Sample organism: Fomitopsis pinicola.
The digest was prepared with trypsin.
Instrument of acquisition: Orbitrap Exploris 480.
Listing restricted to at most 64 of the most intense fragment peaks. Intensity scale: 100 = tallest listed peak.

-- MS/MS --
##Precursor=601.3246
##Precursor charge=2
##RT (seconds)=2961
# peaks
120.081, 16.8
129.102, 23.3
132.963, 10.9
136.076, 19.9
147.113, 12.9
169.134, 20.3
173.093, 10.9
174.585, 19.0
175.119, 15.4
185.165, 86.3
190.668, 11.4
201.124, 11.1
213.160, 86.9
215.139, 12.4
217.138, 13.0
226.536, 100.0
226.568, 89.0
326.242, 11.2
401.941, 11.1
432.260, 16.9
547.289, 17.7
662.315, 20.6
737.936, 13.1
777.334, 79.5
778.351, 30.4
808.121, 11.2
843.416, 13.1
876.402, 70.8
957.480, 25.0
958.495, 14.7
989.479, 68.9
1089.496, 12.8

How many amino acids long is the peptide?
It contains 11 residues.

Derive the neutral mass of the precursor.
With 1.00728 as the proton mass, (m/z − 1.00728) × 2 = 1200.635 Da.

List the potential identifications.
- VLLVDDDAVSR - 99%

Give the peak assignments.
175.119: y1, 432.260: y4, 547.289: y5, 662.315: y6, 777.334: y7, 876.402: y8, 989.479: y9, 213.160: b2, 326.242: b3, 185.165: a2

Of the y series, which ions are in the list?
y1, y4, y5, y6, y7, y8 and y9.

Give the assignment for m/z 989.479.
The ion y9 gives the peak at m/z 989.479; it corresponds to the last 9 residues (LVDDDAVSR), charge 1+.